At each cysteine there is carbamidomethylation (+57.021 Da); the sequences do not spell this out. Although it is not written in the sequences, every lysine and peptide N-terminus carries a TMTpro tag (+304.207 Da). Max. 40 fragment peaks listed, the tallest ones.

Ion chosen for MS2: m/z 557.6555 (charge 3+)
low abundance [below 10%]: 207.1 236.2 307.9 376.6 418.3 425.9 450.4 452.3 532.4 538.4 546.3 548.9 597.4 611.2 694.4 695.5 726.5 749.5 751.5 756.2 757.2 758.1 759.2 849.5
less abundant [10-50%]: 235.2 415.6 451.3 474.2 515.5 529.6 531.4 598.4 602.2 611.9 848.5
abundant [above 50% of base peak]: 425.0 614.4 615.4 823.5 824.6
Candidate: IIYEPHPQLTR, high, 99%
Calculated mass: 1669.9476 Da
Precursor mass error: -1.8 ppm
Share of listed intensity explained: 49%
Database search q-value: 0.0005
Source protein: Autophagy-related protein 2 homolog B (ATG2B, Q96BY7)
Residues: 262-272
Observed mass: 1669.945 Da
Order not fixed by the main ion series: P7-R11
Labelled peaks:
y5 2+: 307.9
y6 2+: 376.6
b1: 418.3
y7 2+: 425.0
b6 2+: 529.6
b2: 531.4
b2 iso1: 532.4
y5-NH3: 597.4
y5: 614.4
b3: 694.4
y6: 751.5
b4: 823.5
y7: 848.5
y7 iso1: 849.5

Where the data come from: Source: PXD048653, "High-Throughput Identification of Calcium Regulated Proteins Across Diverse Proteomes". The origin of the sample is Homo sapiens. Experimental condition: strain: HEK293T; material: cell lysate, soluble fraction after heating; treatment: thermal gradient 42-62 °C (PISA); fraction: 3. The peptides result from digestion with trypsin. Mass spectrometer Orbitrap Eclipse, fragmentation CID. Fragments were measured at unit resolution, so match them within 0.5 m/z.